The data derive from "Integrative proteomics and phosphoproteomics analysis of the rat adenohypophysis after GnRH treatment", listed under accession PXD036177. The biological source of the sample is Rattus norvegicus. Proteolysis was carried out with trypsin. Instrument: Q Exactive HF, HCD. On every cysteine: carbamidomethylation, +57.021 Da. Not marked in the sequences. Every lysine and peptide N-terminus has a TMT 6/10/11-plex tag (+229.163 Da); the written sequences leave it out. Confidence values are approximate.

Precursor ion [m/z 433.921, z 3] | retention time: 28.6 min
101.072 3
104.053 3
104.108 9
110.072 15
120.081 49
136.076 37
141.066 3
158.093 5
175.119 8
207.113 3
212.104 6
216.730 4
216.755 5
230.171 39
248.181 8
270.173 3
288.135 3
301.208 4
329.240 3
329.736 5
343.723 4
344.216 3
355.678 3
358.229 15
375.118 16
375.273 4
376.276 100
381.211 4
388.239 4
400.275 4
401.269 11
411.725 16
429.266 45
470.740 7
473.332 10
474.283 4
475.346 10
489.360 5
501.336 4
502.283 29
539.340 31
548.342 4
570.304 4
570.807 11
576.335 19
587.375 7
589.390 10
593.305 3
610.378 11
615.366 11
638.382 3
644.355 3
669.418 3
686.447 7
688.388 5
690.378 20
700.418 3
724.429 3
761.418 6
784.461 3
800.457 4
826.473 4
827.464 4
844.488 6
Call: QAFNAYK
ID confidence: very high
Calculated mass: 1298.7389 Da; Backbone bonds with an ion: 6 of 6; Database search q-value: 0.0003; Observed mass: 1298.741 Da
Marked peaks:
mz,ion
376.276,y1
539.340,y2
270.173,y2²⁺
610.378,y3
358.229,b1
429.266,b2
576.335,b3
690.378,b4
761.418,b5
401.269,a2
548.342,a3
101.072,imm Q
120.081,imm F
136.076,imm Y
230.171,whole tag